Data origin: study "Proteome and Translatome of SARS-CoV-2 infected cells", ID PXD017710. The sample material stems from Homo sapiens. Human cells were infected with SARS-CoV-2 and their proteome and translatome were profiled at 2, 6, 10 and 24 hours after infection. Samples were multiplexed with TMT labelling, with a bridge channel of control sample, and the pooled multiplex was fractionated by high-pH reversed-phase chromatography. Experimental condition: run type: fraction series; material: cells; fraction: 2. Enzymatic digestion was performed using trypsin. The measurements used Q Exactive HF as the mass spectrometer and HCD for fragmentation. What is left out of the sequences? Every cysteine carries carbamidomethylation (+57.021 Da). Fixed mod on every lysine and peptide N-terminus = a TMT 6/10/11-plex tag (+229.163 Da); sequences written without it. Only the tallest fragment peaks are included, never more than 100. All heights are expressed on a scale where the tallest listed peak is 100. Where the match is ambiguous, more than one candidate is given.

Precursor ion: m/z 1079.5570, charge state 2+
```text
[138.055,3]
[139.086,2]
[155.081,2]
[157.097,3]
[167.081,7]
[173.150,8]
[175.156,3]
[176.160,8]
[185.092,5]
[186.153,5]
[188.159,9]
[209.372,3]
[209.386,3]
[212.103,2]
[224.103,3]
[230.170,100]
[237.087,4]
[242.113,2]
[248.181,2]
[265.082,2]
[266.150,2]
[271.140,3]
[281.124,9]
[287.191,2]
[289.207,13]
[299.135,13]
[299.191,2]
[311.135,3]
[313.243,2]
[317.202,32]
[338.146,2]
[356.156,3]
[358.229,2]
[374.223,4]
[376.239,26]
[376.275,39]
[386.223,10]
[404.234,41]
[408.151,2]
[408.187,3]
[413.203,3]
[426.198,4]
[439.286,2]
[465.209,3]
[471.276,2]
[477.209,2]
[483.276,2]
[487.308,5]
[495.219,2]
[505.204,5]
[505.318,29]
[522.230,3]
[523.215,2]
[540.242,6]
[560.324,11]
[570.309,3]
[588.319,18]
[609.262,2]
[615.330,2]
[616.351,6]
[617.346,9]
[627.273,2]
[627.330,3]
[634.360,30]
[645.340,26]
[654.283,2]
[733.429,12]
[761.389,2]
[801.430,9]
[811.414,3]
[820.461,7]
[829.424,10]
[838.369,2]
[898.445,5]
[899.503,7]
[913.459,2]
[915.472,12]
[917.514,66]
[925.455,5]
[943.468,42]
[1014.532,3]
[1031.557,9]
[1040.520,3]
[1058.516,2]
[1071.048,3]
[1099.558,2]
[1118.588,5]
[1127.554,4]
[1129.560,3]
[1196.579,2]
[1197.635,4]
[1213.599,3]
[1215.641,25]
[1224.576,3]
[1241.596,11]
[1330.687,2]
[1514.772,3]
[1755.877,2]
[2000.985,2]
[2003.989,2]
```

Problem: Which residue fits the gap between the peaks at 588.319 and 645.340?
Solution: The step is 57.021; glycine (G) has residue mass 57.021 and matches it.

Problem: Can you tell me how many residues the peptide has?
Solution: It contains 17 residues.

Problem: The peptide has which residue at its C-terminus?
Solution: Residue: lysine (K).

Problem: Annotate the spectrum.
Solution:
- int GP, 155.081
- int SP-CO, 157.097
- int SP-H2O, 167.081
- int SP, 185.092
- int NP, 212.103
- int PSG-H2O, 224.103
- cleaved tag, 230.170
- int PSG, 242.113
- int PSN-H2O, 281.124
- a1, 289.207
- int PSN, 299.135
- b1, 317.202
- int GPSN, 356.156
- a2, 376.239
- y1, 376.275
- b2-H2O, 386.223
- b2, 404.234
- int PSVE, 413.203
- int PSGPS, 426.198
- b3-H2O, 483.276
- y2-H2O, 487.308
- y2, 505.318
- int PSGPSN, 540.242
- a4, 560.324
- b4-H2O, 570.309
- b4, 588.319
- y3-H2O, 616.351
- a5, 617.346
- b5-H2O, 627.330
- y3, 634.360
- b5, 645.340
- y4, 733.429
- a7, 801.430
- b7-H2O, 811.414
- y5, 820.461
- b7, 829.424
- y6-H2O, 899.503
- a8, 915.472
- y6, 917.514
- b8-H2O, 925.455
- b8, 943.468
- y7-NH3, 1014.532
- y7, 1031.557
- b9, 1040.520
- parent-NH3²⁺, 1071.048
- a10, 1099.558
- y8, 1118.588
- b10, 1127.554
- y9-H2O, 1197.635
- a11, 1213.599
- y9, 1215.641
- b11-NH3, 1224.576
- b11, 1241.596

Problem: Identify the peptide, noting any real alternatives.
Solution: SSPSGPSNPSNPSVEEK
Estimated probability: 99%